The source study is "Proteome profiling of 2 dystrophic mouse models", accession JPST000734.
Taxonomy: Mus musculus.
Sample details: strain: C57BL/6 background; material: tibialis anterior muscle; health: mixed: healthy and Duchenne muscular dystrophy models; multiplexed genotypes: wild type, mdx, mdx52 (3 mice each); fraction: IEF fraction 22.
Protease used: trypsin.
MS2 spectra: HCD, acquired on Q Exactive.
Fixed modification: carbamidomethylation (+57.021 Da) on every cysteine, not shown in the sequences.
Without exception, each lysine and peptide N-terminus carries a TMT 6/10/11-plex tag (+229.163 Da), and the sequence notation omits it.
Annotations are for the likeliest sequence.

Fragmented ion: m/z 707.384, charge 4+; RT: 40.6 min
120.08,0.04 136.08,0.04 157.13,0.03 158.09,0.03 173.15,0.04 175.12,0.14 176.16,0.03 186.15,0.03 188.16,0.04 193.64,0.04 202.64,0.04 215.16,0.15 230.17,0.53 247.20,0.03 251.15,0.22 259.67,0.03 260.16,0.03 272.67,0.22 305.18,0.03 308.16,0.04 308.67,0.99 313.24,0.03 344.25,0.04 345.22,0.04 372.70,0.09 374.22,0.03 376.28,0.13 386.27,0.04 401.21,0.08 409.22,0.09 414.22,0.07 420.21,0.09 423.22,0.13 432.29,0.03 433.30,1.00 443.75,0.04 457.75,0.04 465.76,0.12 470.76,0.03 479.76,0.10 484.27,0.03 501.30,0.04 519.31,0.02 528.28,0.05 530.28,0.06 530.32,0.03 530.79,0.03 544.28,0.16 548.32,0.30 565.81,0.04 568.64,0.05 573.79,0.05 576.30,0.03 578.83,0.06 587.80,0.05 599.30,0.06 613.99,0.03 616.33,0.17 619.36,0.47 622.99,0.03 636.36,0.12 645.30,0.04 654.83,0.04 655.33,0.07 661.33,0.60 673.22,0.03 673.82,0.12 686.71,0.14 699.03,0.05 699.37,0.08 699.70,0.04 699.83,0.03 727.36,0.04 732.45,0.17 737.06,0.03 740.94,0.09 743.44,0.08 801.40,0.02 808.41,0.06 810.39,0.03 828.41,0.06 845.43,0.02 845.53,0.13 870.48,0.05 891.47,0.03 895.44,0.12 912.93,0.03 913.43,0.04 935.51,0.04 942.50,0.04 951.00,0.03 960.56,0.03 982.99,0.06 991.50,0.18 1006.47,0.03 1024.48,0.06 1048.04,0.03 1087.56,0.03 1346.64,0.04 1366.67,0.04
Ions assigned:
mz,ion
136.08,Y immonium
193.64,b1++
230.17,whole tag
251.15,b2++
308.67,b3++
372.70,b4++
376.28,y1
386.27,b1
414.22,b5-H2O++
423.22,b5++
433.30,y2
470.76,b6-H2O++
479.76,b6++
484.27,b2-NH3
501.30,b2
530.32,y3-H2O
544.28,b7++
548.32,y3
568.64,b11+++
587.80,b8++
599.30,b3-NH3
616.33,b3
619.36,y4
622.99,b12+++
636.36,int. DKY
661.33,b13+++
673.82,b10++
699.03,b14+++
727.36,b4-NH3
732.45,y5
740.94,y9++
828.41,b5-NH3
845.43,b5
845.53,y6
870.48,y12++
960.56,y7
982.99,b13-NH3++
991.50,b13++
1048.04,b14++
1087.56,b7
1346.64,b10
Possible sequences:
#1 RDDQTLESGDKYDIIADGK	0.99
Formula: C113[13C]12H203N28[15N]3O42 | Cleavages seen: 17 of 18 | Protein: Titin (Ttn, A2ASS6) | Residues: 14375-14393 | Precursor neutral mass: 2825.507 Da